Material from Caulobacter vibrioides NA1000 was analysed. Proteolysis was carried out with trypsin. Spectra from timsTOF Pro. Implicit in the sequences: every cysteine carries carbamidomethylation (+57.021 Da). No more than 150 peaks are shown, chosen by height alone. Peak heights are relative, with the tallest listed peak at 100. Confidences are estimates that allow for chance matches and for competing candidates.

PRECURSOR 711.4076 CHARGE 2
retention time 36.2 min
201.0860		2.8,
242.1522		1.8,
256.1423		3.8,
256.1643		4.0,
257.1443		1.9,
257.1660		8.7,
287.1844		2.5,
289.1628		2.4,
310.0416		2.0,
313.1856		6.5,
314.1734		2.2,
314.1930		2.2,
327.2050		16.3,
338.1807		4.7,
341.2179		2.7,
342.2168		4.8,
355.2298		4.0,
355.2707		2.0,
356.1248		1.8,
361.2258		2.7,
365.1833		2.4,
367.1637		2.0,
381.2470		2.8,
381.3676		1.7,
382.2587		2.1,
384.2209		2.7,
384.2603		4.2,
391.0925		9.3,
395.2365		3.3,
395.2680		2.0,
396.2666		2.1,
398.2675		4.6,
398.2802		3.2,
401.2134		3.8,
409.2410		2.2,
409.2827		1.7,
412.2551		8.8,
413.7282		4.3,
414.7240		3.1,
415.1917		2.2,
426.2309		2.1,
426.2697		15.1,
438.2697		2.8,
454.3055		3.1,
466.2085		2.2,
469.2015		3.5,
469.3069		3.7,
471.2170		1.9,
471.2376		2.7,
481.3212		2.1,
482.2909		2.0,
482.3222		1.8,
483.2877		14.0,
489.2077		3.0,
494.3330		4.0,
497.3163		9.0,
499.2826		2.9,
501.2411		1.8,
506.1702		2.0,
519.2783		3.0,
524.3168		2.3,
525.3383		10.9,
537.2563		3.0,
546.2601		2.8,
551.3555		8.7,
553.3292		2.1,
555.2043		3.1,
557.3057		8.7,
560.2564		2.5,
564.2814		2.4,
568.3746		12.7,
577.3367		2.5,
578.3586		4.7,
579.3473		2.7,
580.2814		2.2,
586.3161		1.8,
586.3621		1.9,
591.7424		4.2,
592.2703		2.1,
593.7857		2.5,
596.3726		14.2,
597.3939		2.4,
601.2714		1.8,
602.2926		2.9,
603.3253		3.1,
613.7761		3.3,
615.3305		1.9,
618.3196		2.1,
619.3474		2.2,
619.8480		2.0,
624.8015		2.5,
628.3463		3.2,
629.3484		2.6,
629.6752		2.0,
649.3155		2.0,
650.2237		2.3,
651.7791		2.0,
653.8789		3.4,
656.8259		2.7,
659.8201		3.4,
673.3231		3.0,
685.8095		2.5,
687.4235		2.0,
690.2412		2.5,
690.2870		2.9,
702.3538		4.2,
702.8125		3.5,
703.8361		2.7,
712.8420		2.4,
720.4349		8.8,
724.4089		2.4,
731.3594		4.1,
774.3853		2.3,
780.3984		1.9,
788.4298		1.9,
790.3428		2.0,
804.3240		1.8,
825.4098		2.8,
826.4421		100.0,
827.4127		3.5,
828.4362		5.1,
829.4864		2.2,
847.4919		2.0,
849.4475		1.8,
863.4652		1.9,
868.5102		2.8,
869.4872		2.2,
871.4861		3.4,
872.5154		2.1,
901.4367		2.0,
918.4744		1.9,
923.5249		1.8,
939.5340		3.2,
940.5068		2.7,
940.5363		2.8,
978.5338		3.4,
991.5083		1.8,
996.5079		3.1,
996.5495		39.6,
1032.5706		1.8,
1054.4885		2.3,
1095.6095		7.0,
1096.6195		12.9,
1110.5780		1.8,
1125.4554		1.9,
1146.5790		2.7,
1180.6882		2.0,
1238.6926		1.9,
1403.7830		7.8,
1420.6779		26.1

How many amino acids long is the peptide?
The peptide is 15 residues long.

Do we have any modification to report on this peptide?
Modifications to report: none.

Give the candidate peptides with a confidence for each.
LAAAVGLPTAGVEPR [firm]

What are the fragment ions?
y3	401.2134
y5	557.3057
y6	628.3463
y8	826.4421
y8 2+	413.7282
y9	939.5340
y10	996.5495
y11	1095.6095
y13 2+	619.3474
b3	256.1643
b4	327.2050
b5	426.2697
b6	483.2877
b7	596.3726
y10-H2O	978.5338
b7-H2O	578.3586
b10-H2O	847.4919
internal AAAV	313.1856
internal AVGL	341.2179
internal PTAGV	426.2309
y13 2+ iso1	619.8480
y6 iso1	629.3484
y9 iso1	940.5363